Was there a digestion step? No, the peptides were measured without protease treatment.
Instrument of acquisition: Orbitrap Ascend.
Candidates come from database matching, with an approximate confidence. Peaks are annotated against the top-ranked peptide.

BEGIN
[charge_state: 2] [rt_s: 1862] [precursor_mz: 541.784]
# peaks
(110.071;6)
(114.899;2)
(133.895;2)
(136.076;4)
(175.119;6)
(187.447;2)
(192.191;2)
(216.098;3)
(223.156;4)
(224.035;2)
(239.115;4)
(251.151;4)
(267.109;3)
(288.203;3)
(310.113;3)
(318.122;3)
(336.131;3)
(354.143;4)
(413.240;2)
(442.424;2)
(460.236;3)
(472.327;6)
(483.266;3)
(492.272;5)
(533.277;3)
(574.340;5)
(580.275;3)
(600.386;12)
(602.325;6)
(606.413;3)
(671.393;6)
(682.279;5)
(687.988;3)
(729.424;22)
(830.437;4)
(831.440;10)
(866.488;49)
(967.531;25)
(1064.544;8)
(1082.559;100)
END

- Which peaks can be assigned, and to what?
  110.071 [H immonium], 175.119 [y1], 239.115 [internal-TH], 267.109 [internal-HE], 288.203 [y2], 336.131 [b3-H2O], 354.143 [b3], 472.327 [y4], 533.277 [precursor-NH3(2+)], 600.386 [y5], 682.279 [b6], 729.424 [y6], 866.488 [y7], 967.531 [y8], 1082.559 [precursor]

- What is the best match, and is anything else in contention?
  DTHEQAILR
ID confidence: 99%

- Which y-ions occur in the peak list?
  y1, y2, y4, y5, y6, y7 and y8.

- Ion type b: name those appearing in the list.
  b3 and b6.

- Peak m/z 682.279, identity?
  The ion b6 accounts for m/z 682.279: the first 6 residues (DTHEQA), charge 1+.

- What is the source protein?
  Dolichyl-diphosphooligosaccharide--protein glycosyltransferase subunit 2 (RPN2, P04844), residues 281 to 289.